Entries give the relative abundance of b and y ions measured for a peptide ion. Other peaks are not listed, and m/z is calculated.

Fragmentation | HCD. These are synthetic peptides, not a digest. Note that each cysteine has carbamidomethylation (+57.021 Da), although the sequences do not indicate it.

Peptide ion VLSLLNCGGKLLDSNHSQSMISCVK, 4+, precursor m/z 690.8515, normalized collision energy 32
moz=147.1128, i=21, id=y1 | moz=213.1598, i=62, id=b2 | moz=246.1812, i=6, id=y2 | moz=300.1918, i=11, id=b3 | moz=406.2119, i=12, id=y3 | moz=413.2758, i=4, id=b4
moz=493.2439, i=20, id=y4 | moz=588.7786, i=20, id=y10²⁺ | moz=606.3279, i=11, id=y5 | moz=689.3161, i=19, id=y12²⁺ | moz=707.6677, i=10, id=y19³⁺ | moz=737.3685, i=9, id=y6
moz=745.6820, i=30, id=y20³⁺ | moz=746.8296, i=10, id=y13²⁺ | moz=783.3767, i=56, id=y21³⁺ | moz=803.3716, i=15, id=y14²⁺ | moz=821.0714, i=17, id=y22³⁺ | moz=824.4005, i=19, id=y7
moz=839.0749, i=4, id=b23³⁺ | moz=850.0821, i=100, id=y23³⁺ | moz=859.9136, i=16, id=y15²⁺ | moz=887.7767, i=12, id=y24³⁺ | moz=923.9611, i=5, id=y16²⁺ | moz=952.4590, i=26, id=y8
moz=980.9826, i=22, id=y18²⁺ | moz=1039.4911, i=31, id=y9 | moz=1060.9979, i=11, id=y19²⁺ | moz=1118.0194, i=23, id=y20²⁺ | moz=1174.5614, i=9, id=y21²⁺ | moz=1176.5500, i=4, id=y10
moz=1377.6250, i=6, id=y12

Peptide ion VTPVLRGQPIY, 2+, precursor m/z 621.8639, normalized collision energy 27
moz=182.0812, i=27, id=y1 | moz=201.1234, i=78, id=b2 | moz=295.1652, i=3, id=y2 | moz=298.1761, i=2, id=b3 | moz=392.2180, i=45, id=y3 | moz=397.2445, i=2, id=b4
moz=426.2585, i=8, id=b8²⁺ | moz=474.7849, i=12, id=b9²⁺ | moz=521.8058, i=100, id=y9²⁺ | moz=531.3269, i=4, id=b10²⁺ | moz=572.3297, i=4, id=y10²⁺ | moz=666.4297, i=2, id=b6
moz=733.3992, i=2, id=y6 | moz=846.4832, i=8, id=y7 | moz=851.5098, i=19, id=b8 | moz=945.5516, i=3, id=y8 | moz=1042.6044, i=46, id=y9 | moz=1061.6466, i=2, id=b10

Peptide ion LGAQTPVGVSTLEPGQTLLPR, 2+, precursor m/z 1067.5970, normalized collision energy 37
moz=171.1128, i=17, id=b2 | moz=175.1190, i=9, id=y1 | moz=242.1499, i=11, id=b3 | moz=272.1717, i=26, id=y2 | moz=370.2085, i=9, id=b4 | moz=385.2558, i=7, id=y3
moz=471.2562, i=6, id=b5 | moz=498.3398, i=4, id=y4 | moz=599.3875, i=6, id=y5 | moz=656.3670, i=2, id=y12²⁺ | moz=667.3774, i=2, id=b7 | moz=724.3988, i=2, id=b8
moz=727.4461, i=3, id=y6 | moz=784.4676, i=4, id=y7 | moz=823.4672, i=1, id=b9 | moz=881.5203, i=100, id=y8 | moz=1010.5629, i=18, id=y9 | moz=1011.5469, i=9, id=b11
moz=1123.6470, i=11, id=y10 | moz=1224.6947, i=13, id=y11 | moz=1311.7267, i=46, id=y12 | moz=1410.7952, i=9, id=y13 | moz=1467.8165, i=28, id=y14 | moz=1566.8850, i=5, id=y15
moz=1663.9377, i=40, id=y16 | moz=1764.9855, i=3, id=y17

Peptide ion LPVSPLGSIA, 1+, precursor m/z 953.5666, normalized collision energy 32
moz=203.1390, i=3, id=y2 | moz=211.1441, i=31, id=b2 | moz=310.2125, i=10, id=b3 | moz=347.1925, i=4, id=y4 | moz=397.2445, i=40, id=b4 | moz=494.2973, i=17, id=b5
moz=557.3293, i=100, id=y6 | moz=607.3813, i=17, id=b6 | moz=644.3614, i=38, id=y7 | moz=664.4028, i=10, id=b7 | moz=751.4349, i=21, id=b8 | moz=840.4825, i=11, id=y9
moz=864.5189, i=17, id=b9

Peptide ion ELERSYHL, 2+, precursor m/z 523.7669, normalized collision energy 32
moz=132.1019, i=7, id=y1 | moz=243.1339, i=4, id=b2 | moz=269.1608, i=28, id=y2 | moz=338.1823, i=4, id=y5²⁺ | moz=402.7036, i=3, id=y6²⁺ | moz=458.2196, i=45, id=b7²⁺
moz=459.2456, i=11, id=y7²⁺ | moz=519.2562, i=3, id=y4 | moz=528.2776, i=5, id=b4 | moz=615.3097, i=15, id=b5 | moz=675.3573, i=5, id=y5 | moz=778.3730, i=100, id=b6
moz=804.3999, i=21, id=y6 | moz=915.4319, i=16, id=b7 | moz=917.4839, i=4, id=y7

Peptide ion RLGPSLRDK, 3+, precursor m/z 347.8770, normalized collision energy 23
moz=147.1128, i=13, id=y1 | moz=256.1530, i=2, id=b5²⁺ | moz=262.1397, i=3, id=y2 | moz=266.1661, i=3, id=y4²⁺ | moz=270.1924, i=7, id=b2 | moz=327.2139, i=100, id=b3
moz=358.2085, i=12, id=y6²⁺ | moz=386.7192, i=5, id=y7²⁺ | moz=390.7456, i=8, id=b7²⁺ | moz=418.2408, i=14, id=y3 | moz=443.2613, i=3, id=y8²⁺ | moz=448.2591, i=83, id=b8²⁺
moz=511.2987, i=18, id=b5 | moz=531.3250, i=21, id=y4 | moz=618.3569, i=43, id=y5 | moz=624.3828, i=1, id=b6 | moz=715.4097, i=2, id=y6 | moz=772.4312, i=4, id=y7
moz=885.5153, i=2, id=y8

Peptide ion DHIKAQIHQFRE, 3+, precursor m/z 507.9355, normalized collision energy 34
moz=148.0604, i=35, id=y1 | moz=226.1186, i=3, id=y3²⁺ | moz=253.0931, i=100, id=b2 | moz=304.1616, i=4, id=y2 | moz=358.6774, i=22, id=y5²⁺ | moz=366.1772, i=19, id=b3
moz=403.7296, i=1, id=b7²⁺ | moz=415.2194, i=4, id=y6²⁺ | moz=451.2299, i=17, id=y3 | moz=472.2591, i=5, id=b8²⁺ | moz=479.2487, i=3, id=y7²⁺ | moz=494.2722, i=1, id=b4
moz=514.7672, i=20, id=y8²⁺ | moz=536.2883, i=3, id=b9²⁺ | moz=565.3093, i=2, id=b5 | moz=578.8147, i=56, id=y9²⁺ | moz=579.2885, i=56, id=y4 | moz=635.3568, i=35, id=y10²⁺
moz=693.3679, i=5, id=b6 | moz=716.3475, i=37, id=y5 | moz=806.4519, i=3, id=b7 | moz=829.4315, i=10, id=y6 | moz=957.4901, i=5, id=y7 | moz=1028.5272, i=9, id=y8

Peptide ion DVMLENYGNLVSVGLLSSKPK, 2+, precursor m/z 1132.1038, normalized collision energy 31
moz=215.1026, i=67, id=b2 | moz=244.1656, i=44, id=y2 | moz=346.1431, i=100, id=b3 | moz=372.2605, i=15, id=y3 | moz=459.2272, i=36, id=b4 | moz=459.2926, i=13, id=y4
moz=546.3246, i=33, id=y5 | moz=588.2698, i=21, id=b5 | moz=659.4086, i=21, id=y6 | moz=702.3127, i=10, id=b6 | moz=829.5142, i=56, id=y8 | moz=838.4725, i=5, id=y16²⁺
moz=865.3760, i=28, id=b7 | moz=902.9938, i=8, id=y17²⁺ | moz=922.3975, i=5, id=b8 | moz=928.5826, i=18, id=y9 | moz=959.5358, i=8, id=y18²⁺ | moz=1015.6146, i=90, id=y10
moz=1025.0560, i=8, id=y19²⁺ | moz=1036.4404, i=10, id=b9 | moz=1114.6830, i=49, id=y11 | moz=1149.5245, i=23, id=b10 | moz=1227.7671, i=26, id=y12 | moz=1248.5929, i=5, id=b11
moz=1341.8101, i=18, id=y13 | moz=1398.8315, i=69, id=y14 | moz=1561.8948, i=23, id=y15 | moz=1675.9377, i=21, id=y16 | moz=1804.9803, i=13, id=y17

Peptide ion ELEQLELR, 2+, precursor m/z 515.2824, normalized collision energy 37
moz=175.1190, i=48, id=y1 | moz=243.1339, i=28, id=b2 | moz=265.6685, i=1, id=y4²⁺ | moz=288.2030, i=100, id=y2 | moz=372.1765, i=2, id=b3 | moz=417.2456, i=61, id=y3
moz=500.2351, i=2, id=b4 | moz=530.3297, i=68, id=y4 | moz=658.3882, i=57, id=y5 | moz=787.4308, i=70, id=y6 | moz=900.5149, i=3, id=y7